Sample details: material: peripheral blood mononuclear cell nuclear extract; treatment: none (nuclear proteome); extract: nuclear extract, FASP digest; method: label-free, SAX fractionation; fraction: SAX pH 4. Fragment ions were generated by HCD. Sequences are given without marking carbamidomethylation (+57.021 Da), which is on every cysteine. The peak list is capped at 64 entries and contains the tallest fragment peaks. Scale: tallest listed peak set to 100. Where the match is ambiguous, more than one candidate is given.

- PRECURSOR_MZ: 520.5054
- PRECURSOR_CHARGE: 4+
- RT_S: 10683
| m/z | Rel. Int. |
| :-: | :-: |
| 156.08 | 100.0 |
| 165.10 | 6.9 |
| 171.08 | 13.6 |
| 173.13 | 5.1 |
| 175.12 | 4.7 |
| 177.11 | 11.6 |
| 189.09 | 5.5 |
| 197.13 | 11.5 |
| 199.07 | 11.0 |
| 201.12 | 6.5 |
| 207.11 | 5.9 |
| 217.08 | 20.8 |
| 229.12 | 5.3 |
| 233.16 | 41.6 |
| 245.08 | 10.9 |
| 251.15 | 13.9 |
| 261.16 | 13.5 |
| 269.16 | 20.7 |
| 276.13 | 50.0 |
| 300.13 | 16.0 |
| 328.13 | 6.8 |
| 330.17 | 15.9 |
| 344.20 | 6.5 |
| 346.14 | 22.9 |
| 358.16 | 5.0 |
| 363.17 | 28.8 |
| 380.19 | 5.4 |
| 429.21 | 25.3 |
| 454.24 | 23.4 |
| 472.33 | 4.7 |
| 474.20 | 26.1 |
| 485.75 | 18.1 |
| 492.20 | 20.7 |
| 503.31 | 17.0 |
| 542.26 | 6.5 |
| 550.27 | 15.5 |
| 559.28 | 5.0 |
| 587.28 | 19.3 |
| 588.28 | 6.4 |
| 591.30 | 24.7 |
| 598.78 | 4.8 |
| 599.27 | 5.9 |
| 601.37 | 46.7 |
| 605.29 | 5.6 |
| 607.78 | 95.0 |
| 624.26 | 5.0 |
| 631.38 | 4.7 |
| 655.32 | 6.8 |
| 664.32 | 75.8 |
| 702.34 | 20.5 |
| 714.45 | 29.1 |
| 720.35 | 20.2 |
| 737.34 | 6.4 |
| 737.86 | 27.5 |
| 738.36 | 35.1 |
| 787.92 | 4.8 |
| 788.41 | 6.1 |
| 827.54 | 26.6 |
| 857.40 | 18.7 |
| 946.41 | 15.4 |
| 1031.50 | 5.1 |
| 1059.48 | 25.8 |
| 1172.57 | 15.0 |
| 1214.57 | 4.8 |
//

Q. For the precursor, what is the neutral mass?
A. 2077.992 Da. Working: subtract the proton mass 1.00728 from the m/z, then multiply by 4.

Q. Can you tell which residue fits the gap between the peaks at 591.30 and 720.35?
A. The peaks are 129.05 apart, matching glutamate (E) with residue mass 129.04.

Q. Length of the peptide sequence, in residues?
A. Residue count: 17.

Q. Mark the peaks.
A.
| m/z | ion |
|---|---|
| 156.08 | y1+ |
| 269.16 | y2+ |
| 454.24 | y4+ |
| 591.30 | y5+ |
| 720.35 | y6+ |
| 857.40 | y7+ |
| 429.21 | y7++ |
| 485.75 | y8++ |
| 550.27 | y9++ |
| 607.78 | y10++ |
| 664.32 | y11++ |
| 737.86 | y12++ |
| 217.08 | b2+ |
| 492.20 | b4+ |
| 605.29 | b5+ |
| 251.15 | y2-H2O+ |
| 380.19 | y3-NH3+ |
| 702.34 | y6-H2O+ |
| 598.78 | y10-H2O++ |
| 599.27 | y10-NH3++ |
| 655.32 | y11-H2O++ |
| 199.07 | b2-H2O+ |
| 346.14 | b3-H2O+ |
| 474.20 | b4-H2O+ |
| 587.28 | b5-H2O+ |
| 189.09 | a2+ |
| 201.12 | LD-CO internal |
| 229.12 | LD internal |
| 233.16 | IF-CO internal |
| 245.08 | DE internal |
| 261.16 | IF internal |
| 276.13 | FQ internal |
| 358.16 | LDE internal |
| 363.17 | SFQ internal |
| 738.36 | y12++ isotope |

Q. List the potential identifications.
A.
1. ESFQIFLDELHEHGQLH [99%]

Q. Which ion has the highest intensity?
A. The ion at m/z 156.08 is y1+, corresponding to the last residue (H), charge 1+.

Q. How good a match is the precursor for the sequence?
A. Compared with the calculated m/z (520.5037), the error amounts to +3.2 ppm.

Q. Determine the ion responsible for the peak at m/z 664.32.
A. The identity of the m/z 664.32 peak is y11++: the last 11 residues (LDELHEHGQLH), charge 2+.

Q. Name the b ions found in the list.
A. b2, b4 and b5.